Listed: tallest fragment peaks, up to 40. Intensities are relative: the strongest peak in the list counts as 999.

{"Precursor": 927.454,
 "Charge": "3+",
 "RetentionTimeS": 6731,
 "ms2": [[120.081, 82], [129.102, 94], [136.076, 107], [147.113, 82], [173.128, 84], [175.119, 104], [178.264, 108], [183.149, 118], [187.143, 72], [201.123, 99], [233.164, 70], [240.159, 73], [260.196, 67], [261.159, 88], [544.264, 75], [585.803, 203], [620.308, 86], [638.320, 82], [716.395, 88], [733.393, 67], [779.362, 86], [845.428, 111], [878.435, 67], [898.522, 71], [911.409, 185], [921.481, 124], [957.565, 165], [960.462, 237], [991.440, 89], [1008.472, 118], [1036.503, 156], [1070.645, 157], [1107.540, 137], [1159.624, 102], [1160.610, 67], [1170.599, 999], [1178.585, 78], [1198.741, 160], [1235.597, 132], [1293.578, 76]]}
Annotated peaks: y1 +K 147.113, y2 +I 260.196, y7 716.395, y9 +DE 960.462, y11 +PI 1170.599, y11++ 585.803, b2 +IF 261.159, b8 1008.472, y1-H2O 129.102, a2 233.164, imm F 120.081, imm Y 136.076
Ranked matches:
1) IFQDLNNYSEC(cam)LIPIDEGNAVDIK (confidence 0.90)
Theoretical neutral mass: 2779.3375 Da
Backbone bonds with an ion: 7 of 23
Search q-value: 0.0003
From protein: Nitrogen permease regulator 2 (NPR2, P39923)
Location: 204-227
Organism: Saccharomyces cerevisiae
Precursor neutral mass: 2779.340 Da
Residues whose order the peaks leave open: I1-F2, Q3-Y8, S9-I13, P14-I15, D16-E17, G18-D22

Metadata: The sample was obtained from Saccharomyces cerevisiae. Conditions of this sample: material: recombinant full-length Sgo1 with condensin holo-complex; treatment: BS3 crosslinking; extract: gel band, GluC then trypsin digest. Proteins were subjected to digestion with trypsin. The instrument was Orbitrap Fusion Lumos.